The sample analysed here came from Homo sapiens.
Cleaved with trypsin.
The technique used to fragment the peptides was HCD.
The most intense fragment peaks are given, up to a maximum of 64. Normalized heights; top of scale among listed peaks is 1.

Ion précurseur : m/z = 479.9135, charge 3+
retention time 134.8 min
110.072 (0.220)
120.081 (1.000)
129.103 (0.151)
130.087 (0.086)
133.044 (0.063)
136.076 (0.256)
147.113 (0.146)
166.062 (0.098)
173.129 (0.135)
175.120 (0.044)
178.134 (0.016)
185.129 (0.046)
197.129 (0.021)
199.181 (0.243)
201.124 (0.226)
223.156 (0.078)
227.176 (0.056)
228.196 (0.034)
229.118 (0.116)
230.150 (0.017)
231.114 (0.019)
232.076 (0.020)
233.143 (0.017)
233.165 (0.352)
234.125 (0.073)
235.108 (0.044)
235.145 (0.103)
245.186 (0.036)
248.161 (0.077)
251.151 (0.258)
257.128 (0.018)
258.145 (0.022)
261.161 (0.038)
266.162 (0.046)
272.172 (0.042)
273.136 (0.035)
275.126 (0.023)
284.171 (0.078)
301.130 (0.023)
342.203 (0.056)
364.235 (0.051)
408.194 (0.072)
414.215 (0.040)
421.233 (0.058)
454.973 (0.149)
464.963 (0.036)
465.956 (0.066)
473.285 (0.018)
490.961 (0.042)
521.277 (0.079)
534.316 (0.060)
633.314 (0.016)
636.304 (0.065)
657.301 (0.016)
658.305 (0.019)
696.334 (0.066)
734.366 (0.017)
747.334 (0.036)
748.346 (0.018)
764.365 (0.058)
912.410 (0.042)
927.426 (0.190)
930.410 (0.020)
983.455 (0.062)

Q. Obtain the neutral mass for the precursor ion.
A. 1436.719 Da, the result of (m/z minus 1.00728) times 3.

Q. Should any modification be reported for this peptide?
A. Yes, carbamidomethylation on C9.

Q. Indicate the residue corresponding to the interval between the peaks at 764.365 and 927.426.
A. Taking the difference yields 163.061, in agreement with tyrosine (Y), residue mass 163.063.

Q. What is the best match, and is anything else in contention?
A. FILHYQDLC[Carbamidomethyl]TK
Certainty: 0.99

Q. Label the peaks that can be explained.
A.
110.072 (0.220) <imm H>
120.081 (1.000) <imm F>
129.103 (0.151) <y1-H2O>
130.087 (0.086) <y1-NH3>
133.044 (0.063) <imm C(cam)>
136.076 (0.256) <imm Y>
147.113 (0.146) <y1>
166.062 (0.098) <none>
173.129 (0.135) <none>
175.120 (0.044) <none>
178.134 (0.016) <none>
185.129 (0.046) <none>
197.129 (0.021) <none>
199.181 (0.243) <int IL-CO>
201.124 (0.226) <int DL-CO>
223.156 (0.078) <int LH-CO>
227.176 (0.056) <int IL>
228.196 (0.034) <none>
229.118 (0.116) <int DL>
230.150 (0.017) <y2-H2O>
231.114 (0.019) <none>
232.076 (0.020) <none>
233.143 (0.017) <none>
233.165 (0.352) <a2>
234.125 (0.073) <none>
235.108 (0.044) <none>
235.145 (0.103) <none>
245.186 (0.036) <none>
248.161 (0.077) <y2>
251.151 (0.258) <int LH>
257.128 (0.018) <none>
258.145 (0.022) <none>
261.161 (0.038) <b2>
266.162 (0.046) <none>
272.172 (0.042) <none>
273.136 (0.035) <int HY-CO>
275.126 (0.023) <none>
284.171 (0.078) <none>
301.130 (0.023) <int HY>
342.203 (0.056) <none>
364.235 (0.051) <int ILH>
408.194 (0.072) <y3>
414.215 (0.040) <int LHY>
421.233 (0.058) <none>
454.973 (0.149) <none>
464.963 (0.036) <none>
465.956 (0.066) <none>
473.285 (0.018) <none>
490.961 (0.042) <none>
521.277 (0.079) <y4>
534.316 (0.060) <none>
633.314 (0.016) <none>
636.304 (0.065) <y5>
657.301 (0.016) <none>
658.305 (0.019) <none>
696.334 (0.066) <none>
734.366 (0.017) <none>
747.334 (0.036) <y6-NH3>
748.346 (0.018) <none>
764.365 (0.058) <y6>
912.410 (0.042) <none>
927.426 (0.190) <y7>
930.410 (0.020) <none>
983.455 (0.062) <none>

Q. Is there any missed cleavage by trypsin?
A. Count: 0.

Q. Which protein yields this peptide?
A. SCAN domain-containing protein 3 (SCAND3, Q6R2W3), residues 392 to 402.

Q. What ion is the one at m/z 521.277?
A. m/z 521.277 is assigned as y4, that is, the last 4 residues (LCTK), charge 1+.

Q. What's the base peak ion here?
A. The annotation at m/z 120.081 is imm F, which stands for the immonium ion of phenylalanine.